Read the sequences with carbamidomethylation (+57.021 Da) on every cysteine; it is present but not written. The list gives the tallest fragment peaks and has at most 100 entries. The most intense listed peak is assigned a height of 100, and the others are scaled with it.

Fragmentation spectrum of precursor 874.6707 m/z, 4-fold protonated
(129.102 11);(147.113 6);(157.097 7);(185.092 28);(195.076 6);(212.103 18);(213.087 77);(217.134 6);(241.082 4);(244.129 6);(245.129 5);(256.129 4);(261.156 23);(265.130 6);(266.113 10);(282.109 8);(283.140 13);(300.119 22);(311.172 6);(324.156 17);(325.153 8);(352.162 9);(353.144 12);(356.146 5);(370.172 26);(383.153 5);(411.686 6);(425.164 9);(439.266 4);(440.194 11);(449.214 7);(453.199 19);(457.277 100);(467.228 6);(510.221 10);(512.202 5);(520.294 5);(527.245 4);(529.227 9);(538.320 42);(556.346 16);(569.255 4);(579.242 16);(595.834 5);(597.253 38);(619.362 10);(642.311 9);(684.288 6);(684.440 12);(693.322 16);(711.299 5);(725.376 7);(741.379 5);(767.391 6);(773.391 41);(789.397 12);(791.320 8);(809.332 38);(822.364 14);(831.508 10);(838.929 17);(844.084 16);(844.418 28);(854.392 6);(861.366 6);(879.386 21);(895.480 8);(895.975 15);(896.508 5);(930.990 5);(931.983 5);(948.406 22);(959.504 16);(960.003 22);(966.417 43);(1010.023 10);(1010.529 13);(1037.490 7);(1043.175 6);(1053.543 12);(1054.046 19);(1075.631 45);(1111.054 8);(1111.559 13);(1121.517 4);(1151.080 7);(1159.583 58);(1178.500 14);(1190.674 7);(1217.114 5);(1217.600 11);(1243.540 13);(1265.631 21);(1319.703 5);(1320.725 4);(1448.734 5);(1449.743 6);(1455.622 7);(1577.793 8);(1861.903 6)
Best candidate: NPASPPEEGSPDPDSTGALVEEEDPFFKVPVNK, very high, 98%
Modified residues: none | Chemical formula: C154H231N37O56 | Calculated mass: 3494.6365 Da | Mass error: +4.9 ppm | Intensity explained: 83% | Bond coverage: 27 of 32 | Species: Homo sapiens | Order taken from the database: N1-P2, P6-E7, P11-D12, P25-F26, P30-V31
Interpreted peaks:
129.10  y1-H2O
147.11  y1
157.10  internal-SP-CO
185.09  internal-SP
195.08  b2-NH3
212.10  b2
213.09  internal-PD
217.13  internal-PF-CO
244.13  y2-NH3
245.13  internal-PF
256.13  internal-PAS
261.16  y2
265.13  b3-H2O
266.11  b3-NH3
282.11  internal-SPD-H2O
283.14  b3
300.12  internal-SPD
311.17  internal-PVN
324.16  internal-PPE
352.16  b4-H2O
353.14  b4-NH3
356.15  internal-PEE
370.17  b4
425.16  internal-PDPD
439.27  y4-H2O
449.21  b5-H2O
453.20  internal-PPEE
457.28  y4
467.23  b5
510.22  internal-PPEEG
512.20  internal-PDPDS
520.29  internal-PFFK
529.23  internal-PDSTGA
538.32  y9++
556.35  y5
595.83  y10++
597.25  internal-PPEEGS
619.36  internal-PFFKV
684.44  y6
693.32  b7
773.39  y21+++
789.40  y13++
822.36  b8
831.51  y7
838.93  y14++
844.08  y23+++
844.42  y23+++ 13C
879.39  b9
895.48  y15++
895.98  y15++ 13C
930.99  y16++
948.41  b10-H2O
959.50  y17++
960.00  y17++ 13C
966.42  b10
1010.02  y18++
1010.53  y18++ 13C
1053.54  y19++
1054.05  y19++ 13C
1075.63  y9
1111.05  y20++
1111.56  y20++ 13C
1151.08  y21-NH3++
1159.58  y21++
1178.50  b12
1265.63  y23++
1319.70  y11
1448.73  y12
1449.74  y12 13C
1577.79  y13

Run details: The origin of the sample is Homo sapiens. These are HCD spectra.